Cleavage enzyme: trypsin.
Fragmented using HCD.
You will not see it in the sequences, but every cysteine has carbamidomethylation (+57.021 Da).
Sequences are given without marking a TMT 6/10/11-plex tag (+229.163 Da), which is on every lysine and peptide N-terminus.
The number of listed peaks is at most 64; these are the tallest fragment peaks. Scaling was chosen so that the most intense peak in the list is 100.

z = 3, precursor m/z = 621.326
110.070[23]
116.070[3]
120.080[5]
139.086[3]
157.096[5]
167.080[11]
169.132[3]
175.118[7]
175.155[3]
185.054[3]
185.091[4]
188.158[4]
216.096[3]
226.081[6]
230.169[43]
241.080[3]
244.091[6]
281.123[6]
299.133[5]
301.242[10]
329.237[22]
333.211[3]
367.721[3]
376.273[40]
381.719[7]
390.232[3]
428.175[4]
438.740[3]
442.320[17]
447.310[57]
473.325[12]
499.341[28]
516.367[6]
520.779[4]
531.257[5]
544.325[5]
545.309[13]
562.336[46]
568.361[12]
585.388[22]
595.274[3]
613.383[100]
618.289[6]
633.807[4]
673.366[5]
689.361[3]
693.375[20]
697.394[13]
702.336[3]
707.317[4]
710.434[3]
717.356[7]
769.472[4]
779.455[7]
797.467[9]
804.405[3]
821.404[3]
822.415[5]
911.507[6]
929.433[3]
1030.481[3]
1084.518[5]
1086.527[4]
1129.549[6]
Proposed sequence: VLGNPSNEEMN[Deamidated]AK [99%]
Chemical formula: C73[13C]8H134N18[15N]2O27S; Calculated mass: 1860.9657 Da; Share of listed intensity explained: 73%; Cleavages seen: 12 of 12; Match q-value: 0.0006; Neutral mass: 1860.956 Da
Peaks accounted for:
| m/z | ion |
|---|---|
| 376.273 | y1 |
| 447.310 | y2 |
| 562.336 | y3 |
| 693.375 | y4 |
| 822.415 | y5 |
| 329.237 | b1 |
| 442.320 | b2 |
| 499.341 | b3 |
| 613.383 | b4 |
| 710.434 | b5 |
| 797.467 | b6 |
| 911.507 | b7 |
| 544.325 | y3-H2O |
| 545.309 | y3-NH3 |
| 804.405 | y5-H2O |
| 779.455 | b6-H2O |
| 301.242 | a1 |
| 585.388 | a4 |
| 769.472 | a6 |
| 157.096 | PS-CO internal |
| 167.080 | PS-H2O internal |
| 185.091 | PS internal |
| 216.096 | NE-CO internal |
| 226.081 | NE-H2O internal |
| 244.091 | NE internal |
| 281.123 | NPS-H2O internal |
| 299.133 | NPS internal |
| 428.175 | PSNE internal |
| 230.169 | intact tag |